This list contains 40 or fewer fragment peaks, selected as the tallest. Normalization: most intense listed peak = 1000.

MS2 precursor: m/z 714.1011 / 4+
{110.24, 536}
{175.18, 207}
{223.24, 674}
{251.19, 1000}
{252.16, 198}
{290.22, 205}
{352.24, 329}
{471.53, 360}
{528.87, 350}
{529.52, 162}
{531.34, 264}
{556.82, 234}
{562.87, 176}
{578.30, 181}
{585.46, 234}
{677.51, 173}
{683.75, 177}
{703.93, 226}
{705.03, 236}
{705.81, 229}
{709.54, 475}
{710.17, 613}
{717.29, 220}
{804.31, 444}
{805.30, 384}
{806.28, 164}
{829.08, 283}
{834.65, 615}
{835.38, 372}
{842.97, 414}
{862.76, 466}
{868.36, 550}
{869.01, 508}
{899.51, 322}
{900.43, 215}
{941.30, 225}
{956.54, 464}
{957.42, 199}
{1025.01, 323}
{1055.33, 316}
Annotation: {"110.24": "imm H", "175.18": "y1", "223.24": "a2", "251.19": "b2", "352.24": "b3", "471.53": "y8^2 or b8^2", "528.87": "b9^2 or b13^3", "531.34": "y4", "562.87": "b14^3", "578.30": "b5", "585.46": "b10^2", "677.51": "b6", "683.75": "y17^3", "703.93": "y12^2", "709.54": "prec-18^4", "717.29": "y6", "804.31": "y7", "842.97": "y14^2", "868.36": "y22^3", "899.51": "y15^2", "941.30": "y8", "956.54": "y16^2", "1025.01": "y17^2", "1055.33": "y9"}
Proposed peptide: HLTPEVQHNIFMHTINHSADNLER
Certainty: 99%
Modified residues: none
Theoretical neutral mass: 2852.3776 Da
Mass error: -0.8 ppm
Explained intensity: 63%
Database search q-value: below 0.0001
Stretches of unproven order: H1-L2, P4-E5, F11-M12, H13-T14, A19-D20, N21-E23

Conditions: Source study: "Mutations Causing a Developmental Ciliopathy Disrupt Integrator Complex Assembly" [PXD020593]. Species listed for the study: Drosophila melanogaster and Homo sapiens. Enzymatic digestion was performed using trypsin. Which instrument? Orbitrap Fusion. Expect fragment mass errors of up to 0.5 m/z.